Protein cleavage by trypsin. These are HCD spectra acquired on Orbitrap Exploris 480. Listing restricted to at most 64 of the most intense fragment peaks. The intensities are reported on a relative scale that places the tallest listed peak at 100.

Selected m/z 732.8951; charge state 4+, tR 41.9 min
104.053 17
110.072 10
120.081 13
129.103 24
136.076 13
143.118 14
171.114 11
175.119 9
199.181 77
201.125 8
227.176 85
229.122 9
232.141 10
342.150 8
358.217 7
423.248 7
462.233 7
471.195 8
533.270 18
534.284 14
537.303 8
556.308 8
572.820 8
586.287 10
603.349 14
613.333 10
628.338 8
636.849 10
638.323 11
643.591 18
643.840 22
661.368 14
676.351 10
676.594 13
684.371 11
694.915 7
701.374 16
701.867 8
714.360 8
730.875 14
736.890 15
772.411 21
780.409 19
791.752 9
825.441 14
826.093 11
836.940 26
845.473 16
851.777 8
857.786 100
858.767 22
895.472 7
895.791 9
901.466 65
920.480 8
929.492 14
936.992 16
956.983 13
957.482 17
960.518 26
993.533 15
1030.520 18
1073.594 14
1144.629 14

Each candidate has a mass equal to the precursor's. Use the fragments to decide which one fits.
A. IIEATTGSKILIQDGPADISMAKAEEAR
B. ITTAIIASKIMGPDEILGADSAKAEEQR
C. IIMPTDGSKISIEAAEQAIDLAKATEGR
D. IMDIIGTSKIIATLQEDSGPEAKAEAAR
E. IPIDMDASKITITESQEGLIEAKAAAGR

(C)

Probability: 99%
Peak labels:
y1 +R: 175.119
y2 +G: 232.141
y4 +TE: 462.233
y5 +A: 533.270
y6 +K: 661.368
y8 2+ +LA: 423.248
y9 +D: 960.518
y10 +I: 1073.594
y10 2+: 537.303
y11 +A: 1144.629
y11 2+: 572.820
y12 2+ +Q: 636.849
y13 2+ +E: 701.374
y14 2+ +A: 736.890
y15 2+ +A: 772.411
y16 2+ +E: 836.940
y18 2+ +SI: 936.992
y19 2+ +I: 993.533
y23 3+: 791.752
y24 3+ +T: 825.441
y25 3+ +P: 857.786
y25 4+: 643.591
y26 3+ +M: 901.466
y26 4+: 676.351
b2 +II: 227.176
b3 +M: 358.217
y12-NH3 2+: 628.338
b13-H2O 2+: 684.371
a2: 199.181
int IS: 201.125
int PTDGSK: 586.287
imm. M: 104.053
y25 4+ iso1: 643.840